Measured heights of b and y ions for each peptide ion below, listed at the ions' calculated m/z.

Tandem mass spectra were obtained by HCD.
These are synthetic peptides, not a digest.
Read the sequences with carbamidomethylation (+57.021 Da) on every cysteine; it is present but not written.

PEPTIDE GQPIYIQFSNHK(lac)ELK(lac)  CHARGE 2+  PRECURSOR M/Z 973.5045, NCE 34
110.071/364 [imm. H]
186.087/999 [b2]
283.140/344 [b3]
396.224/197 [b4]
461.261/150 [y3]
559.287/192 [b5]
661.377/356 [y4]
775.896/256 [y11^2]
798.436/329 [y5]
880.965/495 [y13^2]
912.479/244 [y6]
999.511/639 [y7]
1146.579/928 [y8]
1274.638/694 [y9]
1387.722/582 [y10]
1550.785/615 [y11]
1760.922/253 [y13]

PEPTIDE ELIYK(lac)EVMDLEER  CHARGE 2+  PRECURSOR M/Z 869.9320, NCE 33
175.119/199 [y1]
243.134/664 [b2]
304.162/203 [y2]
356.218/183 [b3]
433.204/93 [y3]
546.288/348 [y4]
610.795/40 [y9^2]
661.315/201 [y5]
792.356/402 [y6]
848.440/24 [b6]
891.424/541 [y7]
1020.467/999 [y8]
1220.583/665 [y9]
1383.646/675 [y10]
1496.730/111 [y11]

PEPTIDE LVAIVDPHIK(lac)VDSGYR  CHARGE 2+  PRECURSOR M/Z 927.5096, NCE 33
175.119/56 [y1]
213.160/408 [b2]
284.197/682 [b3]
338.182/8 [y2]
395.204/19 [y3]
397.281/133 [b4]
482.236/380 [y4]
496.349/17 [b5]
505.269/5 [y8^2]
573.799/164 [y9^2]
597.263/83 [y5]
611.376/20 [b6]
622.325/525 [y10^2]
679.839/23 [y11^2]
696.331/87 [y6]
729.373/23 [y12^2]
785.915/38 [y13^2]
821.433/62 [y14^2]
845.488/36 [b8]
870.968/9 [y15^2]
896.447/285 [y7]
958.572/13 [b9]
1009.531/245 [y8]
1146.590/87 [y9]
1158.688/25 [b10]
1243.643/999 [y10]
1257.757/7 [b11]
1358.670/278 [y11]
1372.783/23 [b12]
1457.738/203 [y12]
1570.822/31 [y13]
1641.859/57 [y14]

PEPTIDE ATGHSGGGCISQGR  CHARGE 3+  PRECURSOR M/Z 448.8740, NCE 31
173.092/50 [b2]
175.119/253 [y1]
180.603/7 [y3^2]
224.119/68 [y4^2]
230.114/4 [b3]
232.140/130 [y2]
280.661/12 [y5^2]
284.627/9 [b7^2]
313.138/54 [b8^2]
360.199/190 [y3]
360.677/7 [y6^2]
367.172/55 [b4]
393.153/55 [b9^2]
447.231/999 [y4]
454.204/40 [b5]
493.211/23 [b11^2]
511.226/15 [b6]
558.254/21 [y11^2]
560.315/321 [y5]
568.247/34 [b7]
586.765/14 [y12^2]
625.269/131 [b8]
637.289/49 [y13^2]
720.346/14 [y6]
777.367/3 [y7]
785.299/256 [b9]
891.410/8 [y9]
898.384/13 [b10]
978.442/23 [y10]
985.416/2 [b11]

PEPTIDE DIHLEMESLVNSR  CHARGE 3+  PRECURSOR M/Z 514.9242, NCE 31
175.119/999 [y1]
229.118/425 [b2]
238.135/52 [y4^2]
240.134/210 [b4^2]
262.151/19 [y2]
366.177/163 [b3]
376.194/537 [y3]
434.697/40 [b7^2]
468.234/49 [y8^2]
475.262/708 [y4]
479.261/172 [b4]
588.346/226 [y5]
608.304/228 [b5]
675.378/308 [y6]
739.344/142 [b6]
804.421/188 [y7]
868.387/83 [b7]
955.419/183 [b8]
1068.503/23 [b9]

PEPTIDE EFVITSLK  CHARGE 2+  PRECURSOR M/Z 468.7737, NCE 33
147.113/323 [y1]
260.197/256 [y2]
277.118/186 [b2]
281.184/15 [y5^2]
330.718/28 [y6^2]
347.229/359 [y3]
448.277/999 [y4]
561.361/941 [y5]
660.429/478 [y6]

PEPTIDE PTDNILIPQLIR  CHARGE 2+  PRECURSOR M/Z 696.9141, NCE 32
175.119/103 [y1]
199.108/160 [b2]
288.203/7 [y2]
314.135/196 [b3]
370.245/2 [y6^2]
401.287/21 [y3]
428.178/404 [b4]
529.346/13 [y4]
541.262/235 [b5]
626.398/999 [y5]
648.388/9 [y11^2]
654.346/142 [b6]
739.482/391 [y6]
767.430/42 [b7]
852.567/943 [y7]
965.651/137 [y8]
1079.693/109 [y9]
1105.625/4 [b10]
1194.720/223 [y10]
1218.709/2 [b11]
1295.768/106 [y11]

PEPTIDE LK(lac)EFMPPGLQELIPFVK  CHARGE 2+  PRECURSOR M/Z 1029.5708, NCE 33
147.113/50 [y1]
246.181/113 [y2]
314.207/646 [b2]
393.250/41 [y3]
443.250/708 [b3]
490.302/570 [y4]
590.318/202 [b4]
603.386/75 [y5]
620.869/51 [y11^2]
669.395/216 [y12^2]
716.471/41 [y6]
721.359/70 [b5]
973.572/28 [y8]
1143.677/68 [y10]
1240.730/160 [y11]
1337.783/999 [y12]
1468.823/87 [y13]